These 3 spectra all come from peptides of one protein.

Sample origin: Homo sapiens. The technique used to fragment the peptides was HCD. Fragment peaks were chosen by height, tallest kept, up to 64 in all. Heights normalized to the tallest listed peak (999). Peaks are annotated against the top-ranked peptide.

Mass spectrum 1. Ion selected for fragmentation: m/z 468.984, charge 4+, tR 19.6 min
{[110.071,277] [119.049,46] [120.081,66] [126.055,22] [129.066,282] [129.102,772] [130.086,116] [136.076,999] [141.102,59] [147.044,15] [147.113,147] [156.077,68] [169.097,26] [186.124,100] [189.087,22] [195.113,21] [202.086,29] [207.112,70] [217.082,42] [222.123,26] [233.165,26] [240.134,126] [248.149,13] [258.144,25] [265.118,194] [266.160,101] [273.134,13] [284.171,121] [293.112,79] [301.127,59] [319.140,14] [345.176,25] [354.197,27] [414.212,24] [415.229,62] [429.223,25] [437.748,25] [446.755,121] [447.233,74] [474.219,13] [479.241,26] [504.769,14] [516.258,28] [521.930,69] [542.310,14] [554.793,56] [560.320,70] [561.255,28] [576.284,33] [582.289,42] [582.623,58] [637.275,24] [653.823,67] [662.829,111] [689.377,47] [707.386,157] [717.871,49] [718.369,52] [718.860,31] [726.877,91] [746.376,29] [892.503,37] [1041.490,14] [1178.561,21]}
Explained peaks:
* 147.113 = y1
* 284.171 = y2
* 447.233 = y3
* 560.320 = y4
* 707.386 = y5
* 354.197 = y5++
* 892.503 = y7
* 446.755 = y7++
* 554.793 = y9++
* 662.829 = y11++
* 726.877 = y12++
* 582.289 = y14+++
* 129.066 = b2
* 129.102 = y1-H2O
* 130.086 = y1-NH3
* 266.160 = y2-H2O
* 429.223 = y3-H2O
* 542.310 = y4-H2O
* 653.823 = y11-H2O++
* 717.871 = y12-H2O++
* 718.369 = y12-NH3++
* 186.124 = int GK
* 189.087 = int TD-CO
* 217.082 = int TD
* 240.134 = int EK-H2O
* 258.144 = int EK
* 265.118 = int YE-CO
* 273.134 = int YH-CO
* 293.112 = int YE
* 301.127 = int YH
* 345.176 = int KTD
* 414.212 = int LYH
* 474.219 = int EKTD
* 110.071 = imm. H
* 120.081 = imm. F
* 136.076 = imm. Y
* 582.623 = y14+++ isotope
Peptide: GAYEKTDTDGKFLYHK (near certain)

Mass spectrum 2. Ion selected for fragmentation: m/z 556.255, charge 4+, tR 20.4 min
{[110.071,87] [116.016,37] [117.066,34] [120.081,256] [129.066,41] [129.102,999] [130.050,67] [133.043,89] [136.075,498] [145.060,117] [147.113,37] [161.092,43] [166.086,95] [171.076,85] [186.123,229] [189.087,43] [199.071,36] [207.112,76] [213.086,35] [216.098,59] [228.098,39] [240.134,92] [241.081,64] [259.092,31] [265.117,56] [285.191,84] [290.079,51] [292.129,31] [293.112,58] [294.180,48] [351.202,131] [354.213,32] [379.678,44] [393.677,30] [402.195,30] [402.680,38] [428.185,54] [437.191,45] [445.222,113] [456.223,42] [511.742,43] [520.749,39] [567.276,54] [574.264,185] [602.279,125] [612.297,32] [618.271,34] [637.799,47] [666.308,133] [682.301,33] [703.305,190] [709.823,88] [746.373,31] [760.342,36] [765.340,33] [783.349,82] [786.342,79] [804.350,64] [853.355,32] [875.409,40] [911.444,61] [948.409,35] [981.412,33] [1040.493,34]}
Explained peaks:
* 166.086 = y1
* 294.180 = y2
* 351.202 = y3
* 567.276 = y5
* 682.301 = y6
* 783.349 = y7
* 911.444 = y8
* 456.223 = y8++
* 1040.493 = y9
* 520.749 = y9++
* 602.279 = y10++
* 637.799 = y11++
* 666.308 = y12++
* 709.823 = y13++
* 760.342 = y14++
* 186.123 = b2
* 285.191 = b3
* 445.222 = b4
* 574.264 = b5
* 703.305 = b6
* 804.350 = b7
* 402.680 = b7++
* 948.409 = b9
* 765.340 = y7-H2O
* 511.742 = y9-H2O++
* 786.342 = b7-H2O
* 393.677 = b7-H2O++
* 437.191 = b8-H2O++
* 117.066 = int SG-CO
* 129.066 = int GA
* 145.060 = int SG
* 161.092 = int TS-CO
* 171.076 = int TS-H2O
* 189.087 = int TS
* 216.098 = int SGA
* 241.081 = int EE-H2O
* 259.092 = int EE
* 265.117 = int YE-CO
* 290.079 = int C[+57.0215]E
* 292.129 = int GAY
* 293.112 = int YE
* 402.195 = int TDGK
* 120.081 = imm. F
* 133.043 = imm. C(cam)
* 136.075 = imm. Y
Peptide: KGVC[+57.0215]EETSGAYEKTDTDGKF (near certain)

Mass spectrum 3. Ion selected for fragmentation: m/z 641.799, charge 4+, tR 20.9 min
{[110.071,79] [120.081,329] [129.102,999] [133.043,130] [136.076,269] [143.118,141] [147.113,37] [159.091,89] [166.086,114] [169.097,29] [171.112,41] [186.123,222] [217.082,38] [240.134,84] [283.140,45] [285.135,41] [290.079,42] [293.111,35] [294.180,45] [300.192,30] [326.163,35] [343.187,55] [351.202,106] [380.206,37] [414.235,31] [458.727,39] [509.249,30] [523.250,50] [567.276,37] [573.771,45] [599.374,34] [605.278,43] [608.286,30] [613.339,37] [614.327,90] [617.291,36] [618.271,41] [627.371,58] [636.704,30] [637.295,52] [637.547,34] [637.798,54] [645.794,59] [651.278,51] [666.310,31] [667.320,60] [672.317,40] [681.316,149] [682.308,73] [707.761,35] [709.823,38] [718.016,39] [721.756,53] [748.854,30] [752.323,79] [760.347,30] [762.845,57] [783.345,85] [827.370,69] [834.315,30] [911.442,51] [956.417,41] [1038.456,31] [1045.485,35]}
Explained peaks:
* 166.086 = y1
* 294.180 = y2
* 351.202 = y3
* 567.276 = y5
* 682.308 = y6
* 783.345 = y7
* 911.442 = y8
* 637.798 = y11++
* 666.310 = y12++
* 709.823 = y13++
* 760.347 = y14++
* 343.187 = b2
* 627.371 = b5
* 458.727 = b7++
* 1045.485 = b8
* 523.250 = b8++
* 573.771 = b9++
* 617.291 = b10++
* 645.794 = b11++
* 681.316 = b12++
* 762.845 = b13++
* 827.370 = b14++
* 326.163 = b2-NH3
* 608.286 = b10-H2O++
* 672.317 = b12-H2O++
* 599.374 = a5
* 637.295 = parent-H2O++++
* 637.547 = parent-NH3++++
* 186.123 = int KG
* 217.082 = int TD
* 290.079 = int C[+57.0215]E
* 293.111 = int YE
* 120.081 = imm. F
* 133.043 = imm. C(cam)
* 136.076 = imm. Y
* 159.091 = imm. W
Peptide: WRKGVC[+57.0215]EETSGAYEKTDTDGKF (near certain)

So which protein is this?
Protein AMBP (AMBP, P02760).

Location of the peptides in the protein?
WRKGVCEETSGAYEKTDTDGKF (86-107), KGVCEETSGAYEKTDTDGKF (88-107), GAYEKTDTDGKFLYHK (96-111).

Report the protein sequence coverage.
26 of 352 residues covered (7%).